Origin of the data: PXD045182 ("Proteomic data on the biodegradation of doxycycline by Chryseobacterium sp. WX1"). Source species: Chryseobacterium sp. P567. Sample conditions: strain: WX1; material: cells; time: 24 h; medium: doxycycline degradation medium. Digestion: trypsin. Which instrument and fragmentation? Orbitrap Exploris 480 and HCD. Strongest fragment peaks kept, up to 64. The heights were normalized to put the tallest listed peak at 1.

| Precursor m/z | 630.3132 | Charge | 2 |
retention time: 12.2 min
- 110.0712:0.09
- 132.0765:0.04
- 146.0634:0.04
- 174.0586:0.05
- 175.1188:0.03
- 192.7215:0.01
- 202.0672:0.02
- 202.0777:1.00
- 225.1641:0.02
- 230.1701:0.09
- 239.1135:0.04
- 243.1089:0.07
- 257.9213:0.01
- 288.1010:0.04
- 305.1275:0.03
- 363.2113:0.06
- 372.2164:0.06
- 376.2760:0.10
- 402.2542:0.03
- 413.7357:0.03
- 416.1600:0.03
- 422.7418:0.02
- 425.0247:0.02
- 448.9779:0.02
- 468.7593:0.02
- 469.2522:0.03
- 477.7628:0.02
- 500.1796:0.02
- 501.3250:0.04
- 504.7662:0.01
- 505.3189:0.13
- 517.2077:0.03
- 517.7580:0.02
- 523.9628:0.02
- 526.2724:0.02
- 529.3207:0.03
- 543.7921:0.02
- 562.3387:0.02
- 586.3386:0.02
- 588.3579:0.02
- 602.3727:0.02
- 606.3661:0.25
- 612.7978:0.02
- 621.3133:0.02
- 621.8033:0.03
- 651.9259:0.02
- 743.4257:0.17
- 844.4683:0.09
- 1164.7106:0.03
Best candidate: [Acetyl]-MNQTHTEK[TMT6plex]
Confidence: secure
PTMs: acetylation on the N-terminus and a TMT 6/10/11-plex tag on K8
Elemental formula: C49[13C]4H87N14[15N]O18S
Calculated mass: 1258.6179 Da
Error: -4.8 ppm
Bond coverage: 7 of 7
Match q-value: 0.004
Protein match: Pyridoxamine 5'-phosphate oxidase (EU348_03595, A0A411DJ08)
Location: 1-8
Residues whose order the peaks leave open: none
Marked peaks:
110.0712 H immonium
146.0634 a1
174.0586 b1
230.1701 cleaved tag
239.1135 int. TH
243.1089 int. NQ
288.1010 b2
363.2113 y4-H2O 2+
372.2164 y4 2+
376.2760 y1
413.7357 y5-H2O 2+
416.1600 b3
422.7418 y5 2+
477.7628 y6-H2O 2+
500.1796 b4-NH3
505.3189 y2
517.2077 b4
543.7921 y7 2+
588.3579 y3-H2O
606.3661 y3
621.3133 parent-H2O 2+
621.8033 parent-NH3 2+
743.4257 y4
844.4683 y5